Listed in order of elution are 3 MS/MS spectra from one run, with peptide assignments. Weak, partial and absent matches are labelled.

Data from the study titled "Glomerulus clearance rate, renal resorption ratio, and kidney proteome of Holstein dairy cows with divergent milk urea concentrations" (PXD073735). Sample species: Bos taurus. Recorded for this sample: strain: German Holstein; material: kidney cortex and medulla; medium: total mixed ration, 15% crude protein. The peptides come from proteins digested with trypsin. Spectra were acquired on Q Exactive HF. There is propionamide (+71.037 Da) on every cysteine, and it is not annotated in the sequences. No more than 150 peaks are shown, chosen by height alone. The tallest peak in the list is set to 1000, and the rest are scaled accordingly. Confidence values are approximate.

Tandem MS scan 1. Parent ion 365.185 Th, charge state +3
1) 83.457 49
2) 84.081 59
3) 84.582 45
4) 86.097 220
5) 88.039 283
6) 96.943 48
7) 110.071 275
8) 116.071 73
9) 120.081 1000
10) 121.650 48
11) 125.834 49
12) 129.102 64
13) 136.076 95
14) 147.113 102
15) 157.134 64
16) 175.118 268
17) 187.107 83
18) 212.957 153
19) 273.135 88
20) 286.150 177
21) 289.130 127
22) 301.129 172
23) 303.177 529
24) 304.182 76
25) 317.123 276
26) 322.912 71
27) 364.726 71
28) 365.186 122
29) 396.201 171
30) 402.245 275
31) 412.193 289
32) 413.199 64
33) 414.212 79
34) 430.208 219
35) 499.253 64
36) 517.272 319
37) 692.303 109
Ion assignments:
mz,ion
175.118,y1 +R
303.177,y2 +Q
402.245,y3 +V
517.272,y4 +D
317.123,b2 +H(+15.99)Y
430.208,b3 +L
692.303,b5 +FD
286.150,y2-17
412.193,b3-18
289.130,a2
365.186,precursor^3
86.097,L/I immonium
88.039,D immonium
110.071,H immonium
120.081,F immonium
136.076,Y immonium
304.182,y2 isotope
413.199,b3-18 isotope
Possible identities:
1. H(+15.99)YLFDVQR - 0.70

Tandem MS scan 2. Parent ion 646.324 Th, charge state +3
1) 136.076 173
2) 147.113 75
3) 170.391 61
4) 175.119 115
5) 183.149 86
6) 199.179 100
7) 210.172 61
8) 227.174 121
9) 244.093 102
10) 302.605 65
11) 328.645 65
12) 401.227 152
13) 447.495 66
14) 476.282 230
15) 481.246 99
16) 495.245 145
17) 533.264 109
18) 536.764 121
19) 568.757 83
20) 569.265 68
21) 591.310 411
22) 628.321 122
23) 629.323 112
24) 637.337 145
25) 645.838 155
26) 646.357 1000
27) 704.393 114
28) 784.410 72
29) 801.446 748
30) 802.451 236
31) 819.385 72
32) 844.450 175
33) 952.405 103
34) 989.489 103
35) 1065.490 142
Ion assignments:
mz,ion
175.119,y1 +R
476.282,y4 +STL
591.310,y5 +N(+0.98)
704.393,y6 +L
801.446,y7 +P
401.227,y7^2
819.385,b6
989.489,b8 +GL
495.245,b8^2
244.093,internal EN
136.076,Y immonium
802.451,y7 isotope
Possible identities:
1. FKHENYGLM(+15.99)PLN(+0.98)STLR - 0.90
Monoisotopic mass: 1935.9513 Da; Stretches of unproven order: F1-Y6, G7-L8, S13-L15

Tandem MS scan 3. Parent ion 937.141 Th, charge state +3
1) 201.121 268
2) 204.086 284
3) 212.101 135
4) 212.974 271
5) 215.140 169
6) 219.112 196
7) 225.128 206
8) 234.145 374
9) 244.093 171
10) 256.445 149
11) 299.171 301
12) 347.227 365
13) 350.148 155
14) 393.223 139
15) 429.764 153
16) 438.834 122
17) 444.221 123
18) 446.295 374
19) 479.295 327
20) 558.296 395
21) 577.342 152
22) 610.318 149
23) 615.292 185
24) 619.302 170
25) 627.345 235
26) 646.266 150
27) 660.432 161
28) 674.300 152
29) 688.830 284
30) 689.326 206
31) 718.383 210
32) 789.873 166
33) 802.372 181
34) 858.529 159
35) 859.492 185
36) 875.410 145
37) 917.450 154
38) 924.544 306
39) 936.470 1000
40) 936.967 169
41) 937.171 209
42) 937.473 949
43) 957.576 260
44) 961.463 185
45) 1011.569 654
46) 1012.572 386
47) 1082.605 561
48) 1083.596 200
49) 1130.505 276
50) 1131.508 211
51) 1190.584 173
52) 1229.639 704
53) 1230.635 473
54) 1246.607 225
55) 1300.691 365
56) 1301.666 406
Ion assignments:
mz,ion
234.145,y2 +SK
347.227,y3 +L
446.295,y4 +V
660.432,y6 +TI
924.544,y8 +YT
1011.569,y9 +S
1082.605,y10 +A
299.171,b3 +ANL
627.345,b6 +SQL
1130.505,b10
215.140,y4-17^2
1246.607,y22-17^2
610.318,b6-17
936.470,precursor^3
1012.572,y9 isotope
1131.508,b10 isotope
Possible identities:
1. ANLSQLMENEVFMAFASYTTIVLSK picked at isotope +2 - 0.90
Monoisotopic mass: 2806.3921 Da; Source protein: Microsomal glutathione S-transferase 1 (MGST1, Q64L89); Species: Bos taurus; Stretches of unproven order: A1-L3, S4-L6, M7-E10, V11-F15, Y18-T19, T20-I21, S24-K25